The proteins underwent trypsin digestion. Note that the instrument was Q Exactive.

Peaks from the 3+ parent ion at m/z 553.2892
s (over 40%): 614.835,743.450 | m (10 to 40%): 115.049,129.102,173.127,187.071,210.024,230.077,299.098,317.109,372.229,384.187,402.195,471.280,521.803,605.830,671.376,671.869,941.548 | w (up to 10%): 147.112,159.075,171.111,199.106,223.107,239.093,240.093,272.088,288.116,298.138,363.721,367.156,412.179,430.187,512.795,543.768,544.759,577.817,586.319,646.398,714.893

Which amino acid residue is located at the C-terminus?
Lysine (K).

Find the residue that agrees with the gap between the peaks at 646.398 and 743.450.
Between the peaks lies a gap of 97.052, matching proline (P), for which the residue mass is 97.053.

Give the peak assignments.
- y1 +K, 147.11
- y6, 646.40
- y7 +P, 743.45
- y7^2, 372.23
- y9 +PT, 941.55
- y9^2, 471.28
- y10^2 +T, 521.80
- y11^2 +E, 586.32
- y12^2 +G, 614.84
- y13^2 +I, 671.38
- y14^2 +S, 714.89
- b2 +GG, 115.05
- b3 +D, 230.08
- b4 +S, 317.11
- b5 +I, 430.19
- y1-H2O, 129.10
- y10-H2O^2, 512.80
- y12-H2O^2, 605.83
- b4-H2O, 299.10
- b5-H2O, 412.18
- a5, 402.20
- AS internal, 159.08
- IG internal, 171.11
- GE internal, 187.07
- TP internal, 199.11
- GET internal, 288.12

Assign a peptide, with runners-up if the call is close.
GGDSIGETPTPGASKRK, 99%

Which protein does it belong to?
Splicing factor 3B subunit 1 (SF3B1, O75533, Homo sapiens), residues 319 to 335; it is shared, with other genes numbering 1.

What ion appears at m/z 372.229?
m/z 372.229 represents y7^2, namely the last 7 residues (PGASKRK), charge 2+.

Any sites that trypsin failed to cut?
2: after K15 and R16.

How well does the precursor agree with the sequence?
We calculate m/z 553.2883, so the error is +1.6 ppm.